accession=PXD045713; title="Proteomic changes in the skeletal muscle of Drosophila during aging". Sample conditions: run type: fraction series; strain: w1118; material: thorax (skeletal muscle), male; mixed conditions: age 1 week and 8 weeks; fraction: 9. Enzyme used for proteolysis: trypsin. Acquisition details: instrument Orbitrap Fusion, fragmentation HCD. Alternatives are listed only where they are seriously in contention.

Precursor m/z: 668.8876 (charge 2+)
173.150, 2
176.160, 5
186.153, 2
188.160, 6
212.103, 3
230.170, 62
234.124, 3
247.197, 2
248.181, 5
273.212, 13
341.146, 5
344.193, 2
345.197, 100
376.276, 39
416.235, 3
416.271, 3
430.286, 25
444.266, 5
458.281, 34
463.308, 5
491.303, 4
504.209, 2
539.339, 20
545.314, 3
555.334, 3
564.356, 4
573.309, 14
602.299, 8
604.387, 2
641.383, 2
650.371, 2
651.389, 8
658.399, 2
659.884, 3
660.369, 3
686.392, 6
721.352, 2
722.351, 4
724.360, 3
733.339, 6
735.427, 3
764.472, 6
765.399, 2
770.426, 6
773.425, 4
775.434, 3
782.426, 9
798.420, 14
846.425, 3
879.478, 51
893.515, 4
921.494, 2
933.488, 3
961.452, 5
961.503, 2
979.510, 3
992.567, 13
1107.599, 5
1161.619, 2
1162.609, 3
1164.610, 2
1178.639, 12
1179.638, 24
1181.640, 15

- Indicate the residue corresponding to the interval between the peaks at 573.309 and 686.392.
  The peaks are 113.083 apart, matching leucine or isoleucine (L/I) with residue mass 113.084.

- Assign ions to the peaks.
  cleaved tag 230.17, b1 345.20, y1 376.28, a2 416.27, b2 444.27, y2 463.31, a3 545.31, y3 564.36, b3 573.31, y4 651.39, a4 658.40, parent-18^2 659.88, b4 686.39, y5 764.47, b5 773.43, y6 893.52, b7 961.50

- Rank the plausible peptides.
  (tmt)-DVELSTSK(tmt), 0.99

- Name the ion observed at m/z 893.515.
  m/z 893.515 is labelled y6, which refers to the last 6 residues (ELSTSK), charge 1+.

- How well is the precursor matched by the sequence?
  We calculate m/z 668.8898, so the error is -3.4 ppm.

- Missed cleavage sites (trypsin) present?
  There are none.